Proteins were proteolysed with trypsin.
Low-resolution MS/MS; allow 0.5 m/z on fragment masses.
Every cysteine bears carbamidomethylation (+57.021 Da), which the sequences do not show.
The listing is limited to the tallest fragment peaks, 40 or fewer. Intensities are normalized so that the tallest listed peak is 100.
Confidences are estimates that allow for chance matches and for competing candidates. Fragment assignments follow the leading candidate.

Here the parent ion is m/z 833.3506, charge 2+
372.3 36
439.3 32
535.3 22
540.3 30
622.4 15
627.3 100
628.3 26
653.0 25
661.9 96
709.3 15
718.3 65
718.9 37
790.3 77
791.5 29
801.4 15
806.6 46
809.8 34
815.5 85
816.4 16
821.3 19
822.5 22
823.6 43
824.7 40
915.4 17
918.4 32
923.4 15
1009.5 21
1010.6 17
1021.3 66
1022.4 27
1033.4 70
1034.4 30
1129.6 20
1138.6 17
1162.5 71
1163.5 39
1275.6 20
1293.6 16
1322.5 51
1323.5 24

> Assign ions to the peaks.
439.3 y3 +YEK; 540.3 y4 +T; 627.3 y5 +S; 790.3 y6 +Y; 918.4 y7 +Q; 1033.4 y8 +D; 1162.5 y9 +E; 1322.5 y10 +C; 661.9 y10++; 718.3 y11++ +L; 653.0 y10-H2O++; 709.3 y11-H2O++; 628.3 y5 13C; 791.5 y6 13C; 1034.4 y8 13C; 1163.5 y9 13C; 1323.5 y10 13C

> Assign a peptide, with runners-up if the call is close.
ETLCEDQYSTYEK
Match confidence: 0.99
Next best: none found